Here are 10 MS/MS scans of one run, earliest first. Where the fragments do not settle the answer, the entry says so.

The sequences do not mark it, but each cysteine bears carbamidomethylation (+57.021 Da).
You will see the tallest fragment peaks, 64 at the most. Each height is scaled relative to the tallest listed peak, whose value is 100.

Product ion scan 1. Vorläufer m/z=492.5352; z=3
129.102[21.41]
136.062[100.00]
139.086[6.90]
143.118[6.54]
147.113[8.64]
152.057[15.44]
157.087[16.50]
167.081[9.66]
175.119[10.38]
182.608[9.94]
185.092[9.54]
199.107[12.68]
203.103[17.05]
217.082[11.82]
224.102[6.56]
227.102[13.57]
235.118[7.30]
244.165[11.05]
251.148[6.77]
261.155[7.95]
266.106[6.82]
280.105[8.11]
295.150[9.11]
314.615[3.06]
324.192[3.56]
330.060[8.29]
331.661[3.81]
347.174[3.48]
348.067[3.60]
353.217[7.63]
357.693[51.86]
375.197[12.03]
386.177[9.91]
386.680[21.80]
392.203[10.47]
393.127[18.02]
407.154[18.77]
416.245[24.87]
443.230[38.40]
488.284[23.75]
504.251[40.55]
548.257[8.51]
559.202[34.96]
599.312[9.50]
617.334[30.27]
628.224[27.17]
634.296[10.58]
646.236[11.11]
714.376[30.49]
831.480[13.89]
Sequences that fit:
* SRS(ph)PSS(ph)PELNNK (40%)
* S(ph)RS(ph)PSSPELNNK (35%)
* S(ph)RSPSS(ph)PELNNK (15%)
* SRSPS(ph)S(ph)PELNNK (5%)
Measured neutral mass: 1474.584 Da
Marked peaks (first sequence): 357.693 (y6^2); 714.376 (y6); 617.334 (y5); 488.284 (y4); 129.102 (y1-H2O); 393.127 (b3-H2O); 157.087 (b3-H3PO4^2); 375.197 (y3); 392.203 (y7-H3PO4^2); 599.312 (y5-H2O); 147.113 (y1); 261.155 (y2)

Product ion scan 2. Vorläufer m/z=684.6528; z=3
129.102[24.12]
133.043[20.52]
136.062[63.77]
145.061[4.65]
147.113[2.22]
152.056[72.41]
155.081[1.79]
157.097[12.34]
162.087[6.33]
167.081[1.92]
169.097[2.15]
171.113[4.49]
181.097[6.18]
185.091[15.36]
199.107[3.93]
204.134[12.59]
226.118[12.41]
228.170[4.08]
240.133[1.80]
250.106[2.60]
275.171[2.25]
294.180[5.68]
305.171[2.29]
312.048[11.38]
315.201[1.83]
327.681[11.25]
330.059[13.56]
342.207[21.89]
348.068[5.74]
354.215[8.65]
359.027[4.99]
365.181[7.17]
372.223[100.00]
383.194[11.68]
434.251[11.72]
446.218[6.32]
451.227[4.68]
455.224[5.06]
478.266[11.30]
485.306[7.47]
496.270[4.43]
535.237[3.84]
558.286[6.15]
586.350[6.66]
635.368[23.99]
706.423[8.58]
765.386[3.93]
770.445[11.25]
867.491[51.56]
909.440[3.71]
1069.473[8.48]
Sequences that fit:
* KVSSSS(ph)PQSGCPSPTIPAGK (50%)
* KVSSS(ph)SPQSGCPSPTIPAGK (15%)
* KVSSSSPQS(ph)GCPSPTIPAGK (15%)
* KVSS(ph)SSPQSGCPSPTIPAGK (15%)
Measured neutral mass: 2050.937 Da
Marked peaks (first sequence): 372.223 (y4); 867.491 (y9); 129.102 (y1-H2O); 342.207 (y7^2); 133.043 (C(cam) immonium); 204.134 (y2); 226.118 (int. PAG); 434.251 (y9^2); 383.194 (int. PSPT); 770.445 (y8); 354.215 (y4-H2O); 485.306 (y5); 586.350 (y6); 558.286 (b6-H3PO4); 228.170 (b2); 275.171 (y3); 147.113 (y1); 315.201 (b3)

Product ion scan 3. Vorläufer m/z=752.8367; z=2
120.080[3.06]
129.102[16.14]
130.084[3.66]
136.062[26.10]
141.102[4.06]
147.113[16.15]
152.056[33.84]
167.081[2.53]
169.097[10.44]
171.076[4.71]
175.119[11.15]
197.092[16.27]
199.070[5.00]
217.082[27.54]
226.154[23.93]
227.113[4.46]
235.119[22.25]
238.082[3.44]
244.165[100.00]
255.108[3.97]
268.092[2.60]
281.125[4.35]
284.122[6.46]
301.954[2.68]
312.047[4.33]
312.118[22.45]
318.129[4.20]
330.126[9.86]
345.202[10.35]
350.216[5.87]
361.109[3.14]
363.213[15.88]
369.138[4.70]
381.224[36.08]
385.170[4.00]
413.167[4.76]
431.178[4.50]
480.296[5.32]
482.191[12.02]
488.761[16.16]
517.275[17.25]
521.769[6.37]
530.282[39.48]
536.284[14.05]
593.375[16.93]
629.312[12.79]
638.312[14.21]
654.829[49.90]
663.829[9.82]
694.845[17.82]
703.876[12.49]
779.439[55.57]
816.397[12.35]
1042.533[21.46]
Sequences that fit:
* (ac)-ATDTS(ph)QGELVHPK (95%)
Modifications: acetylation on the N-terminus and phosphorylation on S5
Mass error: -1.2 ppm
Measured neutral mass: 1503.659 Da
Residues the ladder does not order: A1-D3, S5-Q6, G7-E8
Marked peaks: 244.165 (y2); 779.439 (y7); 381.224 (y3); 226.154 (y2-H2O); 312.118 (b3-H2O); 593.375 (y5); 197.092 (b2-H2O); 488.761 (y9-H3PO4^2); 147.113 (y1); 129.102 (y1-H2O); 363.213 (y3-H2O); 330.126 (b3); 350.216 (int. LVH); 480.296 (y4); 413.167 (b4-H2O); 431.178 (b4); 318.129 (int. TDT); 130.084 (y1-NH3)

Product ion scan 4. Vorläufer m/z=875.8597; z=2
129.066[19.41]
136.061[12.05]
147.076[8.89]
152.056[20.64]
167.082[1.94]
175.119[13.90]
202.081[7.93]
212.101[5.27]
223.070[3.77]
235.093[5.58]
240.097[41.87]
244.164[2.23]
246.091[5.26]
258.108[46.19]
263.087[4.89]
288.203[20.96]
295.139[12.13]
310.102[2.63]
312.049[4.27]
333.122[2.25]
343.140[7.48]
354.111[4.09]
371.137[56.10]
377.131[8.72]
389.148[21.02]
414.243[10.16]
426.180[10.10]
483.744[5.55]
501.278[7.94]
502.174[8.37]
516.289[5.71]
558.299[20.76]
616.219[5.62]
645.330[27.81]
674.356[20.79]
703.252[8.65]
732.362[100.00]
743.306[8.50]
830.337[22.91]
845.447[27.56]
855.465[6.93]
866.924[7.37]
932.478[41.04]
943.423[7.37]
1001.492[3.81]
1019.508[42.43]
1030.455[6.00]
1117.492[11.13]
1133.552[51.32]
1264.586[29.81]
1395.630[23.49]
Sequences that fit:
* EQMMNSSISSGSGS(ph)LR (85%)
* EQMMNSSISSGS(ph)GSLR (15%)
Modifications: phosphorylation on S14
Mass error: -0.8 ppm
Measured neutral mass: 1749.705 Da
Residues the ladder does not order: E1-Q2, M4-N5, S10-S14
Marked peaks (first sequence): 732.362 (y8-H3PO4); 371.137 (b3-H2O); 1133.552 (y12-H3PO4); 258.108 (b2); 1019.508 (y11-H3PO4); 240.097 (b2-H2O); 932.478 (y10-H3PO4); 1264.586 (y13-H3PO4); 645.330 (y7-H3PO4); 845.447 (y9-H3PO4); 1395.630 (y14-H3PO4); 830.337 (y8); 389.148 (b3); 288.203 (y2); 558.299 (y6-H3PO4); 175.119 (y1); 1117.492 (y11); 414.243 (y4-H3PO4); 377.131 (int. MMN); 703.252 (b6-H2O); 743.306 (y7); 502.174 (b4-H2O); 501.278 (y5-H3PO4); 202.081 (int. NS); 943.423 (y9); 1030.455 (y10); 616.219 (b5-H2O); 235.093 (int. MM-CO); 246.091 (int. MN); 263.087 (int. MM); 333.122 (int. MNS)

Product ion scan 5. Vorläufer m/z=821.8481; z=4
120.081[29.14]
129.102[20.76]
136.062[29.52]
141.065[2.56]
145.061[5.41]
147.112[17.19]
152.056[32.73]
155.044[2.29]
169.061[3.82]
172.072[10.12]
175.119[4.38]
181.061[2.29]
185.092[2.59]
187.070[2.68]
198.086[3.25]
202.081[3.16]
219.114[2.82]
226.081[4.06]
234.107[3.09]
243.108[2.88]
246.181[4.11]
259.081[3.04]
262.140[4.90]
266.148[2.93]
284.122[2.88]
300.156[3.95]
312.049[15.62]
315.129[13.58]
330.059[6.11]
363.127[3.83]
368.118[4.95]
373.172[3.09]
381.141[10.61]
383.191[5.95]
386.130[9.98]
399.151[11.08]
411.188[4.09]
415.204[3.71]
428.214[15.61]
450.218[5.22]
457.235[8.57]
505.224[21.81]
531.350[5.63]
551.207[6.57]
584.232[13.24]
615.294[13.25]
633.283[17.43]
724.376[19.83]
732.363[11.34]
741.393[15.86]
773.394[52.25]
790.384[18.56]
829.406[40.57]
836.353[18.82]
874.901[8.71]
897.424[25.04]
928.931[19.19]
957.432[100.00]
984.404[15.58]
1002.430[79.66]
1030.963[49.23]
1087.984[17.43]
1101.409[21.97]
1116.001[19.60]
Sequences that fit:
* EGETQGVAFEHESPADFQNSQS(ph)PVQDQDK (35%)
* EGETQGVAFEHES(ph)PADFQNSQSPVQDQDK (30%)
* EGET(ph)QGVAFEHESPADFQNSQSPVQDQDK (10%)
* EGETQGVAFEHESPADFQNS(ph)QSPVQDQDK (10%)
Measured neutral mass: 3283.363 Da
Marked peaks (first sequence): 829.406 (y7); 120.081 (F immonium); 505.224 (y4); 129.102 (y1-H2O); 633.283 (y5); 147.112 (y1); 584.232 (b6-H2O); 732.363 (y6); 399.151 (b4-H2O); 262.140 (y2); 169.061 (b2-H2O); 415.204 (y7^2); 373.172 (y3-NH3); 187.070 (b2)

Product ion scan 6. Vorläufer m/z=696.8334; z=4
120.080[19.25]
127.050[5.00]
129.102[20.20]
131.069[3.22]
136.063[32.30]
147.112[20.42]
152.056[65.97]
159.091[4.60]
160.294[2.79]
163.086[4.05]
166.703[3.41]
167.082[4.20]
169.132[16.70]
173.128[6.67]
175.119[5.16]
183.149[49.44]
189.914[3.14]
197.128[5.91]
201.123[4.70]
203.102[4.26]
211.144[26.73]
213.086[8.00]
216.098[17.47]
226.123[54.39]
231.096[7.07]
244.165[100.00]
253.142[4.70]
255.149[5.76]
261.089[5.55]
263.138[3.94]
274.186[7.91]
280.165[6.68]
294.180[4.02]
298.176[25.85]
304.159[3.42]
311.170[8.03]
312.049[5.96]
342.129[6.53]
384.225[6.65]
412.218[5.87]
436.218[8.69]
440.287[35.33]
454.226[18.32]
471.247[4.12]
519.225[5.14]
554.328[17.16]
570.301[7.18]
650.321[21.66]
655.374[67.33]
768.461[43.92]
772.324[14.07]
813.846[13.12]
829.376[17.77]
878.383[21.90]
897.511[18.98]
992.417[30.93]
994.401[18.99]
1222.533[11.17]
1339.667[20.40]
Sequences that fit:
* GS(ph)VPLSSSPPATHFPDETEITNPVPK (40%)
* GSVPLSSS(ph)PPATHFPDETEITNPVPK (30%)
* GSVPLS(ph)SSPPATHFPDETEITNPVPK (10%)
* GSVPLSS(ph)SPPATHFPDETEITNPVPK (10%)
Measured neutral mass: 2783.304 Da
Marked peaks (first sequence): 244.165 (y2); 655.374 (y6); 226.123 (b3-H3PO4); 183.149 (int. PL-CO); 768.461 (y7); 440.287 (y4); 211.144 (int. PL); 298.176 (int. PLS); 147.112 (y1); 1339.667 (y12); 129.102 (y1-H2O); 120.080 (F immonium); 897.511 (y8); 829.376 (b16^2); 216.098 (int. TN); 554.328 (y5); 169.132 (int. VP-CO); 311.170 (int. NPV); 213.086 (int. PD); 231.096 (int. ET); 280.165 (int. PLS-H2O); 173.128 (int. LS-CO); 342.129 (int. PDE); 197.128 (int. VP); 412.218 (int. TNPV); 127.050 (b2-H3PO4); 201.123 (int. LS); 203.102 (int. ET-CO); 294.180 (int. PVP)

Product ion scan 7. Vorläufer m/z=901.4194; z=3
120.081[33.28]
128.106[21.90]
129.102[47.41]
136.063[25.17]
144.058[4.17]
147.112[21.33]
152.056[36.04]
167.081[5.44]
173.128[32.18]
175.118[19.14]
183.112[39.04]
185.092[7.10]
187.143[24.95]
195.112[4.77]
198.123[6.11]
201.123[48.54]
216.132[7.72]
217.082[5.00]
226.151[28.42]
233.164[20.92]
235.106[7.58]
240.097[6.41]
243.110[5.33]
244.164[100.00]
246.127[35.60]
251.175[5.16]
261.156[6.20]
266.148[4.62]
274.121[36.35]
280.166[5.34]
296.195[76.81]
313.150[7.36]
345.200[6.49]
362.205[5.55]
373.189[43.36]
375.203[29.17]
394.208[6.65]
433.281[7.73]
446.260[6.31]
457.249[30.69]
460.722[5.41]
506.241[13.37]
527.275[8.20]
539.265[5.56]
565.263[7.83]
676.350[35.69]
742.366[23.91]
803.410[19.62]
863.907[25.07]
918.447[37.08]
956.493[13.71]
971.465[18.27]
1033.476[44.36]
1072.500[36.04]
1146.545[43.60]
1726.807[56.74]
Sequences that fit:
* VTLFSDSKPLGS(ph)EDIDNQGLMMPK (95%)
Modifications: phosphorylation on S12
Mass error: -0.6 ppm
Measured neutral mass: 2701.236 Da
Residues the ladder does not order: V1-T2, L3-D14, N17-Q18, G19-L20
Marked peaks: 244.164 (y2); 296.195 (b3-H2O); 1726.807 (y16-H3PO4); 201.123 (b2); 129.102 (y1-H2O); 1033.476 (y9); 1146.545 (y10); 183.112 (b2-H2O); 918.447 (y8); 1072.500 (y20-H3PO4^2); 676.350 (y6); 120.081 (F immonium); 173.128 (a2); 375.203 (y3); 863.907 (y16-H3PO4^2); 147.112 (y1); 233.164 (int. LF-CO); 971.465 (y18-H3PO4^2); 506.241 (y4); 565.263 (y10-NH3^2); 216.132 (int. SK); 235.106 (int. FS); 261.156 (int. LF); 198.123 (int. SK-H2O); 362.205 (int. TLF); 243.110 (int. NQ)

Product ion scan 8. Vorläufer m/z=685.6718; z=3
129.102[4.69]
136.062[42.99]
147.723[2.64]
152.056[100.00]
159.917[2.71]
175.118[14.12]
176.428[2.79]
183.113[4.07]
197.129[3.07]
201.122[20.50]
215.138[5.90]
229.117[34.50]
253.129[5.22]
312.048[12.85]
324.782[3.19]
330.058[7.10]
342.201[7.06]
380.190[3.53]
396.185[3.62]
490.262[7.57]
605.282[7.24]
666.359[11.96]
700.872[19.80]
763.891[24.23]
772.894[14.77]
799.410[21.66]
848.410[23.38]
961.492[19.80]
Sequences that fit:
* IDLAGSS(ph)LSGILDKDLSDR (75%)
* IDLAGS(ph)SLSGILDKDLSDR (15%)
* IDLAGSSLS(ph)GILDKDLSDR (5%)
Measured neutral mass: 2053.994 Da
Marked peaks (first sequence): 229.117 (b2); 848.410 (y7); 201.122 (a2); 700.872 (y13-H3PO4^2); 961.492 (y8); 772.894 (y15-H3PO4^2); 175.118 (y1); 666.359 (y12^2); 490.262 (y4); 605.282 (y5); 342.201 (b3)

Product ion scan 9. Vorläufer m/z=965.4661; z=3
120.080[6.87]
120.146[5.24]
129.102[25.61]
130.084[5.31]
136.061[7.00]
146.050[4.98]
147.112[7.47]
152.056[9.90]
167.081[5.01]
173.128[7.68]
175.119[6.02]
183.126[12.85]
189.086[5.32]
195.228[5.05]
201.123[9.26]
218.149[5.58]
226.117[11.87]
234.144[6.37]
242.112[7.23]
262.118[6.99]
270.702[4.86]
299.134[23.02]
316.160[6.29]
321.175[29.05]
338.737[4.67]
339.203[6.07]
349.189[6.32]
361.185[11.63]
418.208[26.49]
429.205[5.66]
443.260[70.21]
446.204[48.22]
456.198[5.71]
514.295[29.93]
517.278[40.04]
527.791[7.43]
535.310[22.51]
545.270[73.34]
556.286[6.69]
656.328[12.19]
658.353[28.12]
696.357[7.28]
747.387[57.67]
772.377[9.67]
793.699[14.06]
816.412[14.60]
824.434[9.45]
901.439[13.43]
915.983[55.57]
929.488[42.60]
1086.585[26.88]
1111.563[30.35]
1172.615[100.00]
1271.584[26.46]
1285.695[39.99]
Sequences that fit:
* LSAQGQAISVVGSLSSMS(ph)PLEEEAPQAK (50%)
* LSAQGQAISVVGSLSS(ph)MSPLEEEAPQAK (15%)
* LSAQGQAISVVGSLS(ph)SMSPLEEEAPQAK (10%)
* LSAQGQAIS(ph)VVGSLSSMSPLEEEAPQAK (5%)
Measured neutral mass: 2893.376 Da
Marked peaks (first sequence): 443.260 (y4); 1111.563 (y10); 514.295 (y5); 129.102 (y1-H2O); 656.328 (b7); 772.377 (y7); 201.123 (b2); 173.128 (a2); 147.112 (y1); 556.286 (y10^2); 218.149 (y2)

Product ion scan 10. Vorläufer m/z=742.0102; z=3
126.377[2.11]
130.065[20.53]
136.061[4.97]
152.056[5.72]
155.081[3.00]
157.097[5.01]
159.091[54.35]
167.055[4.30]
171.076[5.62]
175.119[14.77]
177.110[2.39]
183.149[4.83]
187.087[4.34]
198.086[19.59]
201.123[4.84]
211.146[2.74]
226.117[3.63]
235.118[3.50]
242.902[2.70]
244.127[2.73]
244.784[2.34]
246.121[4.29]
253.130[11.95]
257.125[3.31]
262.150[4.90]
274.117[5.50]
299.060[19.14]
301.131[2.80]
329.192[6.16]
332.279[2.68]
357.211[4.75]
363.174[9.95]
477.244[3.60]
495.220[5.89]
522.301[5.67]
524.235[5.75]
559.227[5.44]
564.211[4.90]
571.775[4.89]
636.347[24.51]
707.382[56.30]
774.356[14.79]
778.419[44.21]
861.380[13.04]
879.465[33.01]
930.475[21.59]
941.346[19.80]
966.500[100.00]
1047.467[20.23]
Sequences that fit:
* VGS(ph)HPEGGASWLSTAANFLSR (90%)
* VGSHPEGGAS(ph)WLSTAANFLSR (5%)
Modifications: phosphorylation on S3
Mass error: -1.0 ppm
Measured neutral mass: 2223.009 Da
Residues the ladder does not order: V1-G2, S3-L12, F18-L19
Marked peaks (first sequence): 966.500 (y9); 707.382 (y6); 159.091 (W immonium); 778.419 (y7); 879.465 (y8); 636.347 (y5); 1047.467 (b11-H3PO4); 941.346 (b10-H2O); 774.356 (b9-H3PO4); 175.119 (y1); 861.380 (b10-H3PO4); 363.174 (b4-H3PO4); 524.235 (b11-H3PO4^2); 522.301 (y4); 274.117 (int. SW); 157.097 (b2); 564.211 (b11-H2O^2); 262.150 (y2); 201.123 (int. LS); 246.121 (int. SW-CO); 226.117 (b3-H3PO4); 235.118 (int. HP); 257.125 (int. AAN); 244.127 (int. TAA)

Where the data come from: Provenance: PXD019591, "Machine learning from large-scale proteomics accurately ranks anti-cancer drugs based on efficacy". The biological material was derived from Homo sapiens. Sample conditions: material: cancer cell line. Cleaved with trypsin. The peptides were measured on Q Exactive Plus.